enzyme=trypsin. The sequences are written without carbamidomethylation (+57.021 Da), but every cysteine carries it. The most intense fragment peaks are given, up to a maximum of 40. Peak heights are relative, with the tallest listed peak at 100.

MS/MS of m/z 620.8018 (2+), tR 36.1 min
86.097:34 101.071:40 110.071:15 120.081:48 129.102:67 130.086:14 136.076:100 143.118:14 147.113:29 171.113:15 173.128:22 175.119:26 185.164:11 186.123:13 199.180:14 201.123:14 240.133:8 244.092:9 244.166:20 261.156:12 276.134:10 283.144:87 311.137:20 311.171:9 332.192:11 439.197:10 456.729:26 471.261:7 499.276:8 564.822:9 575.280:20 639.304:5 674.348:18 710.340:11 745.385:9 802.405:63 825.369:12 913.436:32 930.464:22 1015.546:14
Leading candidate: YFQGAVNEANK (prob. 99%)
Molecular formula: C55H81N15O18; Matched intensity: 73%; Cleavages seen: 8 of 10; Observed mass: 1239.589 Da; Order taken from the database: Y1-F2, N7-E8
Peak assignments:
147.113  y1
261.156  y2
332.192  y3
575.280  y5
674.348  y6
745.385  y7
802.405  y8
930.464  y9
311.137  b2
439.197  b3
129.102  y1-H2O
130.086  y1-NH3
913.436  y9-NH3
456.729  y9-H2O^2+
283.144  a2
143.118  internal-AV-CO
171.113  internal-AV
244.092  internal-NE
276.134  internal-FQ
101.071  Imm-Q
120.081  Imm-F
136.076  Imm-Y